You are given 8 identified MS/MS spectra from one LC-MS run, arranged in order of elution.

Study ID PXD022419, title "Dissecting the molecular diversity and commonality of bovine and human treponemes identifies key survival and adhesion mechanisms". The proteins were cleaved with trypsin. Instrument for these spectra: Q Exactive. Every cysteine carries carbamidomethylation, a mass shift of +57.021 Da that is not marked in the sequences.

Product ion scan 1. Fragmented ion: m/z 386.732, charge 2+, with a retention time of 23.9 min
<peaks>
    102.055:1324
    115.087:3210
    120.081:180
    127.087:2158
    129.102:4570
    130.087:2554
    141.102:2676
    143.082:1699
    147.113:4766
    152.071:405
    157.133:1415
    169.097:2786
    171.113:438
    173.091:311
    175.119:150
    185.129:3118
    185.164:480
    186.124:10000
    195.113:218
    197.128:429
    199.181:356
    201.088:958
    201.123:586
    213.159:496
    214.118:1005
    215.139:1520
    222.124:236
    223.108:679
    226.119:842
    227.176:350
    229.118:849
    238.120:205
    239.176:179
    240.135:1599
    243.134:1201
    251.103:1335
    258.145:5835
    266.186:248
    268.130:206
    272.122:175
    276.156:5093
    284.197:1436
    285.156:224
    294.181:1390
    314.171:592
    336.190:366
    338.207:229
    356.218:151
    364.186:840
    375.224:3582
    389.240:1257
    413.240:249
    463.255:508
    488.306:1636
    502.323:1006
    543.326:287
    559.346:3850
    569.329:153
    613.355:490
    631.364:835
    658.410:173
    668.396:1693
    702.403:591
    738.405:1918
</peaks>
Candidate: NVALVEK
ID confidence: 0.99
Modifications: none
Molecular formula: C34H61N9O11
Calculated monoisotopic mass: 771.4491 Da
Assigned peaks:
* 102.055 = immonium E
* 129.102 = y1-H2O
* 130.087 = y1-NH3
* 147.113 = y1
* 157.133 = int. AL-CO
* 171.113 = int. VA
* 185.129 = int. AL
* 185.164 = int. LV-CO
* 186.124 = a2
* 201.123 = int. VE-CO
* 213.159 = int. LV
* 214.118 = b2
* 229.118 = int. VE
* 258.145 = y2-H2O
* 268.130 = b3-NH3
* 276.156 = y2
* 284.197 = int. VAL
* 285.156 = b3
* 375.224 = y3
* 413.240 = int. ALVE
* 488.306 = y4
* 559.346 = y5
* 658.410 = y6

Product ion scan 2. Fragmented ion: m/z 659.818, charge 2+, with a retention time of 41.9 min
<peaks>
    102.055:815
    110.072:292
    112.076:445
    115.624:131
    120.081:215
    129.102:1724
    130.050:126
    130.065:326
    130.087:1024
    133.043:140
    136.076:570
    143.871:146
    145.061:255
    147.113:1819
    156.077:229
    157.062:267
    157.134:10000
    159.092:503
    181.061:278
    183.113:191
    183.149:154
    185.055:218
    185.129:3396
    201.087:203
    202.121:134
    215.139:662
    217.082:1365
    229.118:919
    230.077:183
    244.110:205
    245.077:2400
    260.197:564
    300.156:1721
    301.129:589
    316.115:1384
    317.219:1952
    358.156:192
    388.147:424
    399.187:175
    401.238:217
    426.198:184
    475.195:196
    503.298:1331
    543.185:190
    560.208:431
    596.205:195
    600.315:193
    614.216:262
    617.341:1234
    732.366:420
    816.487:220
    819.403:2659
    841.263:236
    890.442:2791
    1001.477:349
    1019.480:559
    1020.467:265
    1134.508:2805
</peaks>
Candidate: ALDEASDNWGIK
ID confidence: 0.99
Modifications: none
Molecular formula: C57H87N15O21
Calculated monoisotopic mass: 1317.6201 Da
Assigned peaks:
* 102.055 = immonium E
* 129.102 = y1-H2O
* 130.087 = y1-NH3
* 147.113 = y1
* 157.134 = a2
* 159.092 = immonium W
* 185.129 = b2
* 201.087 = int. EA
* 217.082 = int. DE-CO
* 229.118 = int. LD
* 230.077 = int. DN
* 244.110 = int. WG
* 245.077 = int. DE
* 260.197 = y2
* 300.156 = b3
* 301.129 = int. NW
* 316.115 = int. DEA
* 317.219 = y3
* 388.147 = int. ASDN
* 503.298 = y4
* 600.315 = y5-NH3
* 617.341 = y5
* 732.366 = y6
* 819.403 = y7
* 890.442 = y8
* 1001.477 = y9-H2O
* 1019.480 = y9
* 1134.508 = y10

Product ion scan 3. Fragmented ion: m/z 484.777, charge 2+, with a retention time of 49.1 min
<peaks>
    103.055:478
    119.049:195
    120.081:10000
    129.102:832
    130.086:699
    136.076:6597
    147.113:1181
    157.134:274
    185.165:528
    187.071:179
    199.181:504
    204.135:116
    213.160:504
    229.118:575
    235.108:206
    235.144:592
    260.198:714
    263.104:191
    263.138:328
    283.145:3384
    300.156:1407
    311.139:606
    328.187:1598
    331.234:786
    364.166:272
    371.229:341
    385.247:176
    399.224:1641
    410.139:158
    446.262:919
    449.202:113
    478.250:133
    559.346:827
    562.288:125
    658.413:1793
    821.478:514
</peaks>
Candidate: FYVIDAIK
ID confidence: 0.99
Modifications: none
Molecular formula: C48H73N9O12
Calculated monoisotopic mass: 967.5379 Da
Assigned peaks:
* 120.081 = immonium F
* 129.102 = y1-H2O
* 130.086 = y1-NH3
* 136.076 = immonium Y
* 147.113 = y1
* 185.165 = int. VI-CO
* 187.071 = int. DA
* 213.160 = int. VI
* 229.118 = int. ID
* 235.144 = int. YV-CO
* 260.198 = y2
* 263.138 = int. YV
* 283.145 = a2
* 300.156 = int. IDA
* 311.139 = b2
* 328.187 = int. VID
* 331.234 = y3
* 399.224 = int. VIDA
* 446.262 = y4
* 559.346 = y5
* 658.413 = y6
* 821.478 = y7

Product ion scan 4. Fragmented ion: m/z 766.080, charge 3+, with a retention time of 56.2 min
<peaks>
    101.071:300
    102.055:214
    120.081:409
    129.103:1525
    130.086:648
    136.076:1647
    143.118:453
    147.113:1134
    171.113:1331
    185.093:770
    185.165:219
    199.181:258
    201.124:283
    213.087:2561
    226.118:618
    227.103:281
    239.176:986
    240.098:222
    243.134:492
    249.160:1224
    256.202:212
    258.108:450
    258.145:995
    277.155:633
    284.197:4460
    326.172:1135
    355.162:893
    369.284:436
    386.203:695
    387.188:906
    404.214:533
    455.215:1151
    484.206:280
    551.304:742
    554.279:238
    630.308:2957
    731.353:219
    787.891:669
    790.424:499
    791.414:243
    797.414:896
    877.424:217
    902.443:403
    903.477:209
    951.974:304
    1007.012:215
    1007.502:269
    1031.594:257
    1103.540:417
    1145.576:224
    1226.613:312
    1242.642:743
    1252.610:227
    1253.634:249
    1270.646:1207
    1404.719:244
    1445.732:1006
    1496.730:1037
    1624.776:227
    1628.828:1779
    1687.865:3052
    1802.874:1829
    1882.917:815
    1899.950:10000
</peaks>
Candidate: LGILPDLEVSRPQFTPEQEK
ID confidence: 0.99
Modifications: none
Molecular formula: C103H166N26O33
Calculated monoisotopic mass: 2295.2111 Da
Assigned peaks:
* 101.071 = immonium Q
* 102.055 = immonium E
* 120.081 = immonium F
* 129.103 = y1-H2O
* 130.086 = y1-NH3
* 143.118 = a2
* 147.113 = y1
* 171.113 = b2
* 185.093 = int. PD-CO
* 213.087 = int. PD
* 226.118 = int. PQ
* 227.103 = int. PE
* 240.098 = int. EQ-H2O
* 243.134 = int. LE
* 256.202 = a3
* 258.108 = int. EQ
* 258.145 = y2-H2O
* 284.197 = b3
* 326.172 = int. LPD
* 355.162 = int. PEQ
* 386.203 = y3-H2O
* 387.188 = y3-NH3
* 404.214 = y3
* 455.215 = int. PDLE
* 484.206 = int. PEQE
* 554.279 = int. PDLEV
* 630.308 = y5
* 731.353 = y6
* 787.891 = y13++
* 1007.012 = y17++
* 1103.540 = y9
* 1445.732 = y12
* 1687.865 = y14
* 1802.874 = y15
* 1882.917 = y16-NH3
* 1899.950 = y16

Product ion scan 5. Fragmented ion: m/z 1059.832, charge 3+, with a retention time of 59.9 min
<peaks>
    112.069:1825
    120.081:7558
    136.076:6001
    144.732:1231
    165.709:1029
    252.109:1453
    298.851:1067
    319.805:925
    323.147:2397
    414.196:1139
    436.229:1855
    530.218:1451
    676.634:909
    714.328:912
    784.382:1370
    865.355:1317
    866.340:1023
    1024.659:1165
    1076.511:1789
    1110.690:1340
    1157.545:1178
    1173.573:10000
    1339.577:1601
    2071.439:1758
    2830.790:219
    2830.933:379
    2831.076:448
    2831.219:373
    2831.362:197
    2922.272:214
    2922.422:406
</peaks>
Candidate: NHALMFM[Oxidation]DTYVFGQGYLPSTQQEINEK
ID confidence: 0.85
Other possibilities: anything else (prob. 0.15)
Modifications: oxidation on M7
Molecular formula: C141H209N35O45S2
Calculated monoisotopic mass: 3176.4583 Da
Assigned peaks:
* 120.081 = immonium F
* 136.076 = immonium Y
* 252.109 = b2
* 323.147 = b3
* 414.196 = int. PSTQ
* 436.229 = b4
* 530.218 = b9-H2O++
* 1076.511 = y9
* 1173.573 = y10
* 1339.577 = b11

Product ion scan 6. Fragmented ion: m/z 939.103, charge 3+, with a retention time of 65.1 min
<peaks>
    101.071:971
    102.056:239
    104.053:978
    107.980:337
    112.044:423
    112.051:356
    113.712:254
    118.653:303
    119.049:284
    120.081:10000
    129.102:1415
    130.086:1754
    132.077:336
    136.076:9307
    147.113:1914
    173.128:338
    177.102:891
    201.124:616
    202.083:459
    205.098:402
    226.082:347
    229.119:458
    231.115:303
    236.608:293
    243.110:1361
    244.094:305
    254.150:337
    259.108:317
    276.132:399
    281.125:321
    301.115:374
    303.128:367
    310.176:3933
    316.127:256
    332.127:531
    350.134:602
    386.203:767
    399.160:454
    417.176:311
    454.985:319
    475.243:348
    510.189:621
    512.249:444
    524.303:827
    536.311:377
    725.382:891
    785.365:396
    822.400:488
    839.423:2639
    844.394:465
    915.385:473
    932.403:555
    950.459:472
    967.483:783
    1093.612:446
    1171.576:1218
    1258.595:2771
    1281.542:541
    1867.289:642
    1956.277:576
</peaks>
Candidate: ASLNQSAMEFSDLYSGFQNSNTIYK
ID confidence: 0.90
Modifications: none
Molecular formula: C123H183N31O43S
Calculated monoisotopic mass: 2814.2807 Da
Assigned peaks:
* 101.071 = immonium Q
* 102.056 = immonium E
* 104.053 = immonium M
* 120.081 = immonium F
* 129.102 = y1-H2O
* 130.086 = y1-NH3
* 136.076 = immonium Y
* 147.113 = y1
* 173.128 = int. SL-CO
* 177.102 = int. GF-CO
* 201.124 = int. SL
* 202.083 = int. NS
* 205.098 = int. GF
* 229.119 = int. DL
* 243.110 = int. NQ
* 254.150 = b3-H2O
* 276.132 = int. FQ
* 303.128 = int. SNT
* 310.176 = y2
* 316.127 = int. NSN
* 332.127 = int. AME
* 350.134 = int. FSD
* 386.203 = b4
* 417.176 = int. NSNT
* 475.243 = y8-H2O++
* 524.303 = y4
* 725.382 = y6
* 785.365 = b8-H2O
* 822.400 = y7-NH3
* 839.423 = y7
* 915.385 = b9-NH3
* 932.403 = b9
* 950.459 = y8-NH3
* 967.483 = y8
* 1171.576 = y10
* 1258.595 = y11
* 1281.542 = b12

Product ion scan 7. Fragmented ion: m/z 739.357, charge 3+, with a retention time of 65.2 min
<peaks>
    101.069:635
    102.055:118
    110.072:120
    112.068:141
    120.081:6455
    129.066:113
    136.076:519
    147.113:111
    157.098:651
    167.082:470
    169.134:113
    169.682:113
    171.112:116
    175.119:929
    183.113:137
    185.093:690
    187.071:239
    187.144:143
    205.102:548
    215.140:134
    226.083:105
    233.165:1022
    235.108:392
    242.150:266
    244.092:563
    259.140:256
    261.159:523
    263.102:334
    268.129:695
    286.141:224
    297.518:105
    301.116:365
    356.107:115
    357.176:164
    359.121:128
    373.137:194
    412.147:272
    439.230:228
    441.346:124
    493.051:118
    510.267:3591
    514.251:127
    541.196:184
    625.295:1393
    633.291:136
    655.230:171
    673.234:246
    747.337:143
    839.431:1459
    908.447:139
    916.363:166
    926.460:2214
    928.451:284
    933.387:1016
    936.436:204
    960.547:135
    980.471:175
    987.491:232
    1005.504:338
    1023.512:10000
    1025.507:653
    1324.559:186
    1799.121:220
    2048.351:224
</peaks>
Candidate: FLQDEGGADFLPSTIDAYTR
ID confidence: 0.99
Modifications: none
Molecular formula: C99H146N24O34
Calculated monoisotopic mass: 2215.0433 Da
Assigned peaks:
* 102.055 = immonium E
* 120.081 = immonium F
* 129.066 = int. GA
* 136.076 = immonium Y
* 157.098 = int. PS-CO
* 167.082 = int. PS-H2O
* 175.119 = y1
* 185.093 = int. PS
* 187.071 = int. EG
* 187.144 = int. TI-CO
* 215.140 = int. TI
* 233.165 = a2
* 235.108 = int. AY
* 242.150 = int. LQ
* 244.092 = int. QD
* 259.140 = y2-NH3
* 261.159 = b2
* 263.102 = int. DF
* 268.129 = int. PST-H2O
* 286.141 = int. PST
* 301.116 = int. GGAD
* 357.176 = int. LQD
* 359.121 = int. DEGG
* 373.137 = int. QDE
* 439.230 = y3
* 510.267 = y4
* 514.251 = int. PSTID
* 625.295 = y5
* 633.291 = b5
* 747.337 = b7
* 839.431 = y7
* 908.447 = y8-H2O
* 916.363 = b9-NH3
* 926.460 = y8
* 1005.504 = y9-H2O
* 1023.512 = y9

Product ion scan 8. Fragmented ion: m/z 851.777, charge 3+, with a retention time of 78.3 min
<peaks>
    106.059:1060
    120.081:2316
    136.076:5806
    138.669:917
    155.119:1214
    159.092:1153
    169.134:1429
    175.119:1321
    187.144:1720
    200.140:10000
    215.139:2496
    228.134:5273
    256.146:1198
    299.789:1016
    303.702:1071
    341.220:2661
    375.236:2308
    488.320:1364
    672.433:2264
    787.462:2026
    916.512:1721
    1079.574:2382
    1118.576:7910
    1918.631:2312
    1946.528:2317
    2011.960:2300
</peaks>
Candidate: NILVGFVPWNGYNYEDAILISR
ID confidence: 0.90
Modifications: none
Molecular formula: C120H177N29O33
Calculated monoisotopic mass: 2552.3064 Da
Assigned peaks:
* 120.081 = immonium F
* 136.076 = immonium Y
* 159.092 = immonium W
* 175.119 = y1
* 200.140 = a2
* 228.134 = b2
* 341.220 = b3
* 375.236 = y3
* 488.320 = y4
* 787.462 = y7
* 916.512 = y8
* 1079.574 = y9